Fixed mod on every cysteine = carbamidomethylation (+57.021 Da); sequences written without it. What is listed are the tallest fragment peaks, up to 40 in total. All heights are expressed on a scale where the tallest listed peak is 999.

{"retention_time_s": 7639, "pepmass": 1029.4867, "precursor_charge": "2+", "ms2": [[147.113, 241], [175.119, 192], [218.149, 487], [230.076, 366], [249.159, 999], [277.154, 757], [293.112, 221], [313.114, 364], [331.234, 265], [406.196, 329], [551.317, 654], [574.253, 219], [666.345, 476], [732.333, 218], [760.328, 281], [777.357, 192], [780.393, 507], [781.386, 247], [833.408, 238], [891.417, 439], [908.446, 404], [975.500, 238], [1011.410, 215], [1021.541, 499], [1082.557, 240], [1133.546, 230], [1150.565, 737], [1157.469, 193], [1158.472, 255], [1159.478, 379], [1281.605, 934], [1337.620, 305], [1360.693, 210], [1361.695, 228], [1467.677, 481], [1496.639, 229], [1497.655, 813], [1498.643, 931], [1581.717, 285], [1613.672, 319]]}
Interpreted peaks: 147.113 is y1 +K, 218.149 is y2 +A, 331.234 is y3 +I, 551.317 is y5 +GY, 666.345 is y6 +N[Deamidated], 780.393 is y7 +N, 908.446 is y8 +Q, 1021.541 is y9 +L, 1150.565 is y10 +E, 1281.605 is y11 +M, 1467.677 is y12 +W, 1581.717 is y13 +N, 891.417 is y15^2+ +EA, 277.154 is b2 +LY, 406.196 is b3 +E, 777.357 is b6 +ANW, 1133.546 is y10-NH3, 574.253 is b5-NH3, 760.328 is b6-NH3, 249.159 is a2, 230.076 is internal-NN[Deamidated], 293.112 is internal-YE
Best match: LYEANWMELQNN[Deamidated]GYIAK
Certainty: 0.99
Alternatives: nothing close
Chemical formula: C93H136N22O29S; Mass error: +1.2 ppm; Source protein: General transcription and DNA repair factor IIH helicase/translocase subunit XPB (ERCC3, P19447); Location: 488-504; Protein's organism: Homo sapiens; Order taken from the database: L1-Y2, G13-Y14

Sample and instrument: Sample organism: Homo sapiens. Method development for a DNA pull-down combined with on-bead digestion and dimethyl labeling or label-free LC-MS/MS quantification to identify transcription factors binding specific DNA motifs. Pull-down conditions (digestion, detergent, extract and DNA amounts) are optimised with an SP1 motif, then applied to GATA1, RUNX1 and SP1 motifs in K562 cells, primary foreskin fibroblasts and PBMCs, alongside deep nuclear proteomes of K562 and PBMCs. Experimental condition: strain: K562; treatment: none (nuclear proteome); extract: nuclear extract, FASP digest; method: label-free, SAX fractionation; fraction: SAX pH 3. The protease used was trypsin. Spectra were acquired by HCD fragmentation.